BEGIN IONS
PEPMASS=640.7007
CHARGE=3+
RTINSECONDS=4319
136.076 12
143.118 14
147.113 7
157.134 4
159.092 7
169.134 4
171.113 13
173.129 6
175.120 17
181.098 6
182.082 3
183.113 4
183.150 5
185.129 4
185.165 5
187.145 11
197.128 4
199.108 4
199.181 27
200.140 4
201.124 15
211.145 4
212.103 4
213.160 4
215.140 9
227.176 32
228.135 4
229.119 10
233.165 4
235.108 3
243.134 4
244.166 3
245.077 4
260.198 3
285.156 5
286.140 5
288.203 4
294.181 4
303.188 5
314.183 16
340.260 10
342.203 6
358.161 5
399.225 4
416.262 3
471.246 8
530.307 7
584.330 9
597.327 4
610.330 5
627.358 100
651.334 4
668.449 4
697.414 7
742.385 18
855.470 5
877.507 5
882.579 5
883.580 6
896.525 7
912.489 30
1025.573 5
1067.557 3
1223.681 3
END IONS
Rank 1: ILILDEPTIGLDPNQIR
Match confidence: very high
Lower-ranked matches: none found
Mods: none; Monoisotopic mass: 1919.0728 Da; Precursor mass error: +3.9 ppm; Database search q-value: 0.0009; Observed mass: 1919.080 Da
Annotation:
- 627.36: y5
- 227.18: b2
- 912.49: y8
- 199.18: a2
- 742.39: y6
- 175.12: y1
- 314.18: y5++
- 201.12: internal LD-CO
- 143.12: internal IG-CO
- 171.11: internal IG
- 187.15: internal TI-CO
- 340.26: b3
- 229.12: internal LD
- 215.14: internal TI
- 471.25: internal ILDE
- 697.41: b6
- 530.31: y4
- 342.20: internal ILD
- 181.10: internal PT-H2O
- 1025.57: y9
- 855.47: y7
- 358.16: internal LDE
- 286.14: internal GLD
- 877.51: b8-H2O
- 610.33: y5-NH3
- 288.20: y2
- 212.10: internal PN
- 199.11: internal PT
- 597.33: internal PTIGLD
- 245.08: internal DE
- 197.13: internal TI-H2O
- 399.23: internal IGLD
- 1223.68: y11
- 416.26: y3

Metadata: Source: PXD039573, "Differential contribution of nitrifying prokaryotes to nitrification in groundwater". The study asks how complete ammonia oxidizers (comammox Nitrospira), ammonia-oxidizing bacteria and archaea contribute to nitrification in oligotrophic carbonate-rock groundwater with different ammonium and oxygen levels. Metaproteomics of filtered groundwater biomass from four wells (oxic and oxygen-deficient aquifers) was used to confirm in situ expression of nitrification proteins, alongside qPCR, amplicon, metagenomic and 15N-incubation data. Recorded for this sample: material: groundwater filter biomass (0.2 µm); setting: karstic carbonate rock aquifer groundwater; extract: phenol-chloroform protein extract, in-gel tryptic digest. Proteolysis was carried out with trypsin. Setup: Q Exactive HF, HCD.